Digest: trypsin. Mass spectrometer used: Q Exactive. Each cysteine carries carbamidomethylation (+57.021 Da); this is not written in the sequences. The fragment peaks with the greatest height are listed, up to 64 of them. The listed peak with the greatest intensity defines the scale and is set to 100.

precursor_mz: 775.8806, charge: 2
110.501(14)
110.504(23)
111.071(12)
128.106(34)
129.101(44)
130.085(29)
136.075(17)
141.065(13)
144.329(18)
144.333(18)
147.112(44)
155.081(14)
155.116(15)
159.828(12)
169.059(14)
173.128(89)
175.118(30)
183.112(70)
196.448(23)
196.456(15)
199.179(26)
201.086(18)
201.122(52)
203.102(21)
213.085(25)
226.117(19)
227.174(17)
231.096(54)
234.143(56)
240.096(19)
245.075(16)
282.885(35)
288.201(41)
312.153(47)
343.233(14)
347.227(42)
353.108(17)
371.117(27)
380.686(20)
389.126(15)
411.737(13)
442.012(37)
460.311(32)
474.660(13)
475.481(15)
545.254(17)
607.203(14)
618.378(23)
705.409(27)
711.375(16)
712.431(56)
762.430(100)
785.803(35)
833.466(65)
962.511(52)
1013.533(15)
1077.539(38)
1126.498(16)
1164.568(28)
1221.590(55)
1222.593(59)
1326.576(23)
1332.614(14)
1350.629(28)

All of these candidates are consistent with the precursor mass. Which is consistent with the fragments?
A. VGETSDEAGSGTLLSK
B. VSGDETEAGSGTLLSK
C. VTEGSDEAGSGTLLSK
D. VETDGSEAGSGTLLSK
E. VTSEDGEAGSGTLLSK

VTEGSDEAGSGTLLSK, choice C.

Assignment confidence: very high
Annotation: 147.112 y1, 234.143 y2, 347.227 y3, 460.311 y4, 618.378 y6, 705.409 y7, 762.430 y8, 833.466 y9, 962.511 y10, 1077.539 y11, 1164.568 y12, 1221.590 y13, 1350.629 y14, 201.122 b2, 129.101 y1-H2O, 130.085 y1-NH3, 1332.614 y14-H2O, 183.112 b2-H2O, 312.153 b3-H2O, 173.128 a2, 199.179 int LL-CO, 201.086 int EA, 203.102 int TE-CO, 213.085 int TE-H2O, 227.174 int LL, 231.096 int TE, 245.075 int DE, 389.126 int EGSD, 1222.593 y13 iso1